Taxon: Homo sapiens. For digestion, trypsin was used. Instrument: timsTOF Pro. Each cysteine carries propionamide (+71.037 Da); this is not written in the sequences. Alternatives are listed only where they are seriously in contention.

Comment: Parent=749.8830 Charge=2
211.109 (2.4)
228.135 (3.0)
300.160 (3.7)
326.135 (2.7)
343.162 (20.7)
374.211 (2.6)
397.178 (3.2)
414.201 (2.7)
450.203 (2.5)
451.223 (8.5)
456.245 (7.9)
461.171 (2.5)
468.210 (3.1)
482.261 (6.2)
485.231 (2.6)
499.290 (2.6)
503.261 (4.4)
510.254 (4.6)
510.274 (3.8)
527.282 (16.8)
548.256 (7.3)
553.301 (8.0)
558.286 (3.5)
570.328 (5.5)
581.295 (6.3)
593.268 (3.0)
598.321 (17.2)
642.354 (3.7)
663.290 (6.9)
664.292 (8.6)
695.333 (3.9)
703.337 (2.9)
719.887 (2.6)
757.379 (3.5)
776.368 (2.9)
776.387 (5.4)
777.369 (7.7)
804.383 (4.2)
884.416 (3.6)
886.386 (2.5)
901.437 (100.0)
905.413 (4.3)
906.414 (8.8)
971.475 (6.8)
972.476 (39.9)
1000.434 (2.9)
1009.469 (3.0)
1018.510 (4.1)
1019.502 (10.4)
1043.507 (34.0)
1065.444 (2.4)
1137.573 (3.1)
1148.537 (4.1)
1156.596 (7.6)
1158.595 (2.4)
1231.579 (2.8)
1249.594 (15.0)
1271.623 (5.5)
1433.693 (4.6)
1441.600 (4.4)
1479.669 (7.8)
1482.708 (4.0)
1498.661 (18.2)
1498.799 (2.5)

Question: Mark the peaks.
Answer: b(2)-NH3 = 211.109, b(2) = 228.135, b(3)-NH3 = 326.135, b(3) = 343.162, y(3) = 374.211, y(8)++ = 451.223, b(4) = 456.245, a(5) = 499.290, y(4) = 503.261, b(5)-NH3 = 510.254, b(5) = 527.282, a(6) = 570.328, b(6)-NH3 = 581.295, b(6) = 598.321, y(6) = 703.337, y(7) = 804.383, y(8)-NH3 = 884.416, y(8) = 901.437, y(9) = 972.476, y(10) = 1043.507, y(11) = 1156.596, y(12) = 1271.623

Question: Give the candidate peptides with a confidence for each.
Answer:
#1 NLDLAAPTAEEAQR (prob. 99%)